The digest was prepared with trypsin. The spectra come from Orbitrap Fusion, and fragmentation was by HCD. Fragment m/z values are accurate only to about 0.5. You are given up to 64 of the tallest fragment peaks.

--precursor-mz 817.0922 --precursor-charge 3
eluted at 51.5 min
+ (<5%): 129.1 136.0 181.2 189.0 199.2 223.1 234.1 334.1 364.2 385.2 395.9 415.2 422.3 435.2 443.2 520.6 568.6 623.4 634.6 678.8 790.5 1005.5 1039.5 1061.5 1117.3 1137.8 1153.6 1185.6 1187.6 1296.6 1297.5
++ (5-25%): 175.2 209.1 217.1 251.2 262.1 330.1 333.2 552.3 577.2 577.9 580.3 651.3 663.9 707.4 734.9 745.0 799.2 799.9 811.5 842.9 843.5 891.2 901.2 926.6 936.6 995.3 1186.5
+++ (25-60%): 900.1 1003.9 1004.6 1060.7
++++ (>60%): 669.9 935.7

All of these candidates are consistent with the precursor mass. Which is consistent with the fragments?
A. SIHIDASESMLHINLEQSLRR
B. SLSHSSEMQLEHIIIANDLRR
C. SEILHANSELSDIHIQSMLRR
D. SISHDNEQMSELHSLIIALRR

Answer: C

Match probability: 99%
Assignments: y1 (175.2); a2 (189.0); b2-H2O (199.2); b2 (217.1); b3 (330.1); y6^2+ (395.9); b4 (443.2); y9^2+ (577.2); b5 (580.3); b6 (651.3); b19^3+ or y18^3+ (707.4); y12^2+ (734.9); prec-H2O^3+ (811.5); y14^2+ (842.9); y15-H2O^2+ (891.2); y15^2+ (900.1); y16-H2O^2+ (926.6); y16^2+ (935.7); y17^2+ or b18^2+ (1003.9); y18^2+ (1060.7); y19^2+ (1117.3); y9 (1153.6); b12 (1296.6); b12 isotope (1297.5)